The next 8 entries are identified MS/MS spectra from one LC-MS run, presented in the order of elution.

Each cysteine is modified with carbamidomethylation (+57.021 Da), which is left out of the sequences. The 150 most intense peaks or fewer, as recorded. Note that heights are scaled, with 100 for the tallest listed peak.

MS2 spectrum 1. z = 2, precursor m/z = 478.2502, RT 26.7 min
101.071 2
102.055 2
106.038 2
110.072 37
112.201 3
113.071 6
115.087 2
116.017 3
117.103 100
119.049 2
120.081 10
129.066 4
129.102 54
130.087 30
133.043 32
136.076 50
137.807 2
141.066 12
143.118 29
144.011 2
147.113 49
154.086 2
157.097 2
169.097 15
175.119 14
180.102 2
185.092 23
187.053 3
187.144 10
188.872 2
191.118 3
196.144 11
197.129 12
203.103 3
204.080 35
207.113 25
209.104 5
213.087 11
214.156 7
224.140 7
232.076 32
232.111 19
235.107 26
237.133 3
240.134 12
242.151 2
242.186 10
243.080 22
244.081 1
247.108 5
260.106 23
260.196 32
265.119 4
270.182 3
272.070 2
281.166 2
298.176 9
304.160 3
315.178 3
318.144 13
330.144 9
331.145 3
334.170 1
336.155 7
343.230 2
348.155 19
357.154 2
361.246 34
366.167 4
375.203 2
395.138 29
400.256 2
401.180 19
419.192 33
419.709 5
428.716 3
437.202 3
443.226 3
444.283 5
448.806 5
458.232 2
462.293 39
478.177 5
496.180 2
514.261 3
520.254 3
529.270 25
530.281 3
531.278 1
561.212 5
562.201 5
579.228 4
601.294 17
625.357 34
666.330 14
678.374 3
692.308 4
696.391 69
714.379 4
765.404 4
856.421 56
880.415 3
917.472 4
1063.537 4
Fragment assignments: 147.113 is y1, 260.196 is y2, 361.246 is y3, 462.293 is y4, 625.357 is y5, 696.391 is y6, 856.421 is y7, 428.716 is y7^2+, 260.106 is b2, 129.102 is y1-H2O, 130.087 is y1-NH3, 242.186 is y2-H2O, 343.230 is y3-H2O, 444.283 is y4-H2O, 678.374 is y6-H2O, 419.709 is y7-H2O^2+, 232.111 is a2, 318.144 is internal AYT-H2O, 336.155 is internal AYT, 348.155 is internal YTT-H2O, 366.167 is internal YTT, 395.138 is internal CAY, 437.202 is internal AYTT, 133.043 is Imm-C(cam), 136.076 is Imm-Y
Peptide: VCAYTTLK
ID confidence: 0.99
PTMs: only the fixed ones
Stretches of unproven order: none

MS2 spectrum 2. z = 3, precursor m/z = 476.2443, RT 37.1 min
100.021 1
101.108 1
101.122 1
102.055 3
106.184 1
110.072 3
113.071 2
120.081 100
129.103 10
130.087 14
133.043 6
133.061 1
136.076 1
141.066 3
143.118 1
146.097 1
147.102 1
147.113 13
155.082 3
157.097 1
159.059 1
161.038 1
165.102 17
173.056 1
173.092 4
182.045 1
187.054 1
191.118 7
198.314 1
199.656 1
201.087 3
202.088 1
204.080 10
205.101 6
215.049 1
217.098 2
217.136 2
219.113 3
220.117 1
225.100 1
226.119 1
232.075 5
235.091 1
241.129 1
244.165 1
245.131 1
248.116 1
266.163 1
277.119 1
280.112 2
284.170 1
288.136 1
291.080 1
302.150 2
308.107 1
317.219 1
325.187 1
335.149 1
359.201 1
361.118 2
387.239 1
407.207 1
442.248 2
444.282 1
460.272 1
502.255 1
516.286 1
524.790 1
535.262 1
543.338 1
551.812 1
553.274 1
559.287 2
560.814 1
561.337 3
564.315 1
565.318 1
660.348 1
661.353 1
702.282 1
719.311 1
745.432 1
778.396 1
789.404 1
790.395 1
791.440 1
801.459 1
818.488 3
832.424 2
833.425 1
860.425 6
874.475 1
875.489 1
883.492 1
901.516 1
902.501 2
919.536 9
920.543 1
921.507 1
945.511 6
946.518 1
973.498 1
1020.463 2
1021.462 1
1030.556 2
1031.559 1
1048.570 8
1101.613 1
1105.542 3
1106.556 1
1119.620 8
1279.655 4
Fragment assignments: 147.113 is y1, 317.219 is y3, 561.337 is y5, 818.488 is y7, 919.536 is y8, 460.272 is y8^2+, 1048.570 is y9, 524.790 is y9^2+, 1119.620 is y10, 1279.655 is y11, 308.107 is b2, 129.103 is y1-H2O, 130.087 is y1-NH3, 801.459 is y7-NH3, 901.516 is y8-H2O, 902.501 is y8-NH3, 516.286 is y9-NH3^2+, 1101.613 is y10-H2O, 280.112 is a2, 173.092 is internal AE-CO, 201.087 is internal AE, 204.080 is internal CA-CO, 232.075 is internal CA, 302.150 is internal PFG, 359.201 is internal TTR, 361.118 is internal CAE, 101.108 is Imm-K, 102.055 is Imm-E, 120.081 is Imm-F, 133.043 is Imm-C(cam), 202.088 is internal AE M+1, 920.543 is y8 M+1
Peptide: FCAETTRPFGIK
ID confidence: 0.99
PTMs: only the fixed ones
Stretches of unproven order: T6-R7, P8-F9, G10-I11

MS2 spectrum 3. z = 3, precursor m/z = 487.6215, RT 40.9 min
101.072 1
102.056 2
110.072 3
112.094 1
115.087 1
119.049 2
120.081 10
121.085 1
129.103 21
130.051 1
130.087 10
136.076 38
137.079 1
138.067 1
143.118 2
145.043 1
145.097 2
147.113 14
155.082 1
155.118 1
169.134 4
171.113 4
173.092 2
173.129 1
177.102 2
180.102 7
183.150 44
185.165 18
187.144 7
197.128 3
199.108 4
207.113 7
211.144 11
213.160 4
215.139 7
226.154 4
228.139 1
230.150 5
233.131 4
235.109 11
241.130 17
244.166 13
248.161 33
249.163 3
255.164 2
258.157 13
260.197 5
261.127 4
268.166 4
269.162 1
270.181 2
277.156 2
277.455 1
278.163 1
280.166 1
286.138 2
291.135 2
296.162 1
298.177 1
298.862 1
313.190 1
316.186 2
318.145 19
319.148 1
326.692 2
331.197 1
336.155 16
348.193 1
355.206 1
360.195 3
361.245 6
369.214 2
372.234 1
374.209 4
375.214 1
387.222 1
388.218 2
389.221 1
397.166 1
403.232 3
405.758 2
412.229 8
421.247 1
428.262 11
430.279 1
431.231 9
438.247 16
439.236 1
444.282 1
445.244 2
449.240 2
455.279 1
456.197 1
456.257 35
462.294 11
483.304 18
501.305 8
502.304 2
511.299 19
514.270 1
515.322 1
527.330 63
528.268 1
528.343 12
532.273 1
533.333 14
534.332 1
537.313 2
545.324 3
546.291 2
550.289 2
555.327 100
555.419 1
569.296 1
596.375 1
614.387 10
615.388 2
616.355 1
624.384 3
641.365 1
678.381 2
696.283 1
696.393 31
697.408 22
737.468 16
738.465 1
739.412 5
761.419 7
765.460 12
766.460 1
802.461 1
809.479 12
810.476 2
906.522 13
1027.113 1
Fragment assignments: 147.113 is y1, 248.161 is y2, 361.245 is y3, 462.294 is y4, 533.333 is y5, 696.393 is y6, 809.479 is y7, 906.522 is y8, 258.157 is b2, 355.206 is b3, 456.257 is b4, 555.327 is b5, 278.163 is b5^2+, 326.692 is b6^2+, 765.460 is b7, 129.103 is y1-H2O, 130.087 is y1-NH3, 230.150 is y2-H2O, 444.282 is y4-H2O, 515.322 is y5-H2O, 678.381 is y6-H2O, 241.130 is b2-NH3, 438.247 is b4-H2O, 439.236 is b4-NH3, 537.313 is b5-H2O, 269.162 is b5-H2O^2+, 428.262 is a4, 527.330 is a5, 737.468 is a7, 145.097 is internal AT-CO, 155.082 is internal AT-H2O, 169.134 is internal VP-CO, 171.113 is internal PT-CO, 173.092 is internal AT, 183.150 is internal PI-CO, 187.144 is internal TI-CO, 197.128 is internal VP, 199.108 is internal PT, 207.113 is internal YA-CO, 211.144 is internal PI, 215.139 is internal TI, 235.109 is internal YA, 277.156 is internal IY, 280.166 is internal PTV-H2O, 298.177 is internal PTV, 316.186 is internal TIT, 318.145 is internal YAT-H2O, 336.155 is internal YAT, 348.193 is internal IYA, 374.209 is internal PIY, 387.222 is internal ATIT, 445.244 is internal PIYA, 449.240 is internal IYAT, 546.291 is internal PIYAT, 136.076 is Imm-Y, 137.079 is Imm-Y M+1, 249.163 is y2 M+1, 319.148 is internal YAT-H2O M+1, 375.214 is internal PIY M+1, 534.332 is y5 M+1, 738.465 is a7 M+1, 766.460 is b7 M+1, 810.476 is y7 M+1
Peptide: TRPTVPIYATITK
ID confidence: 0.99
PTMs: none
Stretches of unproven order: T1-R2
Likely co-fragmented peptide: VLM(ox)ILGSPK, charge 2, m/z 487.29; its peaks: 213.160 is b2, 244.166 is y2, 331.197 is y3, 360.195 is b3, 388.218 is y4, 501.305 is y5, 614.387 is y6, 761.419 is y7

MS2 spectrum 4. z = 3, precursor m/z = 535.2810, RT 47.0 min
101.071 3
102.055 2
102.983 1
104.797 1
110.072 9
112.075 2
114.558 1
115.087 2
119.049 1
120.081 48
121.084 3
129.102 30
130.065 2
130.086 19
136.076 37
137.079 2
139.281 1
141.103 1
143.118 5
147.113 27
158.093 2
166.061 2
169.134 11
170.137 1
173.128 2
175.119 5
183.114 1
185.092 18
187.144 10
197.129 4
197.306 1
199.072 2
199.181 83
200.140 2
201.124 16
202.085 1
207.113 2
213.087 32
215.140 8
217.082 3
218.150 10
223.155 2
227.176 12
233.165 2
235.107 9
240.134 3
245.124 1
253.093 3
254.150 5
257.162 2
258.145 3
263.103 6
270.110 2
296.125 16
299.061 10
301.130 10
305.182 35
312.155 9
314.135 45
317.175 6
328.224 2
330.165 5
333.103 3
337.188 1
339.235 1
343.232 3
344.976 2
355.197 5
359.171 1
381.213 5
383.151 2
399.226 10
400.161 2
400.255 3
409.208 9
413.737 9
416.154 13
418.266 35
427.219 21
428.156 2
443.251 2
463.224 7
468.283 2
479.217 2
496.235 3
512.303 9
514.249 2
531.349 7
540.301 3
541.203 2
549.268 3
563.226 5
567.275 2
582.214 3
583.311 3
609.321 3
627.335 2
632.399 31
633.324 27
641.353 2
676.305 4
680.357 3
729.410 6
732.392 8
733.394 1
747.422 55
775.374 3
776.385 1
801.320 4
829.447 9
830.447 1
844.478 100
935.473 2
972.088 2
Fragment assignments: 175.119 is y1, 463.224 is y4, 633.324 is y6, 317.175 is y6^2+, 732.392 is y7, 829.447 is y8, 301.130 is b2, 416.154 is b3, 563.226 is b4, 676.305 is b5, 775.374 is b6, 158.093 is y1-NH3, 245.124 is y2-NH3, 359.171 is y3-NH3, 512.303 is y10-H2O^2+, 110.072 is Imm-H, 120.081 is Imm-F, 136.076 is Imm-Y, 121.084 is Imm-F M+1, 137.079 is Imm-Y M+1, 733.394 is y7 M+1, 830.447 is y8 M+1
Peptide: YHDFIVPVGISNSR
ID confidence: 0.99
PTMs: none
Stretches of unproven order: Y1-H2, G9-I10, S11-S13

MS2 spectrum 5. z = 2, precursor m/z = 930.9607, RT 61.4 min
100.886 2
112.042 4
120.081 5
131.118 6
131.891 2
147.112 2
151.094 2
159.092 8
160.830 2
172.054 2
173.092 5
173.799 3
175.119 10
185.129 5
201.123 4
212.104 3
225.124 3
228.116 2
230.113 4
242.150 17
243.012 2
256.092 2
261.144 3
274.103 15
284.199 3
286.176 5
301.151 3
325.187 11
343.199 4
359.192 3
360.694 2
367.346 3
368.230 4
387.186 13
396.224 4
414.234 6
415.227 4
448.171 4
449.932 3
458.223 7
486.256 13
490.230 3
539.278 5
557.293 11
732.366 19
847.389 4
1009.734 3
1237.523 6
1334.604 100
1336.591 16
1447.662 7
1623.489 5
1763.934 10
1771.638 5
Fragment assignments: 175.119 is y1, 732.366 is y5, 847.389 is y6, 1334.604 is y10, 242.150 is b2, 343.199 is b3, 414.234 is b4, 225.124 is b2-NH3, 325.187 is b3-H2O, 396.224 is b4-H2O, 173.092 is internal TA, 185.129 is internal AL, 212.104 is internal QT-H2O, 230.113 is internal QT, 286.176 is internal TAL, 301.151 is internal QTA, 120.081 is Imm-F, 159.092 is Imm-W
Peptide: IQTALPFNEDELWER
ID confidence: 0.99
PTMs: none
Stretches of unproven order: I1-Q2, P6-E9, E11-E14

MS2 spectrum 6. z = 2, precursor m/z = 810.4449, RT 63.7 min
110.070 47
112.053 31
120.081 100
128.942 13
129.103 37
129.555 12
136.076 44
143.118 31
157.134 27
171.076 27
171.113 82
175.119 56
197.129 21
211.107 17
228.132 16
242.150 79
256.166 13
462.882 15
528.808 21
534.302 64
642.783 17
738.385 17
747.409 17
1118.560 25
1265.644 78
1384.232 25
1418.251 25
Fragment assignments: 175.119 is y1, 534.302 is y4, 747.409 is y6, 1118.560 is y9, 1265.644 is y10, 171.113 is b2, 242.150 is b3, 143.118 is a2, 197.129 is internal VP, 228.132 is internal LN, 256.166 is internal AAI, 120.081 is Imm-F, 136.076 is Imm-Y
Peptide: VAAIFEELNVPYVR
ID confidence: 0.90
PTMs: none
Stretches of unproven order: V1-A2, E6-L8, N9-V10, P11-V13

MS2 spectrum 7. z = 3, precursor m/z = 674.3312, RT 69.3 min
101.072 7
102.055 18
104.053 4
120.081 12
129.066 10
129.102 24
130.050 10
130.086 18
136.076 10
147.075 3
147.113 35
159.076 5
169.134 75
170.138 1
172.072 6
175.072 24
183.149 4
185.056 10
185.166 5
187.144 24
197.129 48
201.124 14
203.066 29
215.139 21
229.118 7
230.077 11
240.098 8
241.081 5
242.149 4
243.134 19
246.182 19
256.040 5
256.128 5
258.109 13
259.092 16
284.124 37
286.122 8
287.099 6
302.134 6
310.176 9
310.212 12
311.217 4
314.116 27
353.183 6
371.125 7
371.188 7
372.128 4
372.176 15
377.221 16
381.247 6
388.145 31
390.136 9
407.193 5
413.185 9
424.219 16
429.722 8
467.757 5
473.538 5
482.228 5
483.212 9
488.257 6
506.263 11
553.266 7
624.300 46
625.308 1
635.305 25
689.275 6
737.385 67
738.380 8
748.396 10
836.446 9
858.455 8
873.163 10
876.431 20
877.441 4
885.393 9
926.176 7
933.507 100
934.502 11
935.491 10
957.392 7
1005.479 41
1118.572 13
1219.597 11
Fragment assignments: 147.113 is y1, 246.182 is y2, 377.221 is y3, 506.263 is y4, 635.305 is y5, 748.396 is y6, 1005.479 is y8, 1118.572 is y9, 203.066 is b2, 302.134 is b3, 689.275 is b7, 129.102 is y1-H2O, 130.086 is y1-NH3, 488.257 is y4-H2O, 429.722 is y7-H2O^2+, 185.056 is b2-H2O, 284.124 is b3-H2O, 885.393 is b9-H2O, 175.072 is a2, 287.099 is internal GND, 372.176 is internal IEE, 388.145 is internal TGND, 101.072 is Imm-Q, 102.055 is Imm-E, 104.053 is Imm-M
Peptide: DSVTGNDLTIEQIEEMVK
ID confidence: 0.99
PTMs: none
Stretches of unproven order: D1-S2, T4-D7, L8-T9, E11-Q12

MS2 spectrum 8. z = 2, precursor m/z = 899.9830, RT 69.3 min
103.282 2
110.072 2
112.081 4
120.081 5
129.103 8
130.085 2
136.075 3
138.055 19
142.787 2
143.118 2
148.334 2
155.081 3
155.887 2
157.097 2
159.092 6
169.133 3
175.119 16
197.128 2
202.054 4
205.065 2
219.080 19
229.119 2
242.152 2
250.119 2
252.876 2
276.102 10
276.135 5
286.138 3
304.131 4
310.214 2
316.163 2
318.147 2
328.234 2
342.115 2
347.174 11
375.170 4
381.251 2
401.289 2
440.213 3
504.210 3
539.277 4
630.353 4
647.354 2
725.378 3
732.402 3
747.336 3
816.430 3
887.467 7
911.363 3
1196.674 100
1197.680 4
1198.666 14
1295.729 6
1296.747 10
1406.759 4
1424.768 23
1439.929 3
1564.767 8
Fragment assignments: 175.119 is y1, 630.353 is y6, 816.430 is y7, 887.467 is y8, 1196.674 is y11, 1295.729 is y12, 1424.768 is y13, 219.080 is b2, 276.102 is b3, 375.170 is b4, 504.210 is b5, 1406.759 is y13-H2O, 155.081 is b2-CH4SO, 440.213 is b5-CH4SO, 539.277 is b6-CH4SO, 347.174 is a4, 129.103 is internal GV-CO, 157.097 is internal GV, 169.133 is internal VP-CO, 197.128 is internal VP, 205.065 is internal M(ox)G, 229.119 is internal VE, 286.138 is internal GVE, 304.131 is internal M(ox)GV, 159.092 is Imm-W, 1197.680 is y11 M+1
Peptide: AM(ox)GVEVPVLAWGIGIDR
ID confidence: 0.99
PTMs: oxidation on M2
Stretches of unproven order: A1-M2, P7-L9, G12-D16

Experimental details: Enzyme used for proteolysis: trypsin. Recorded on Q Exactive.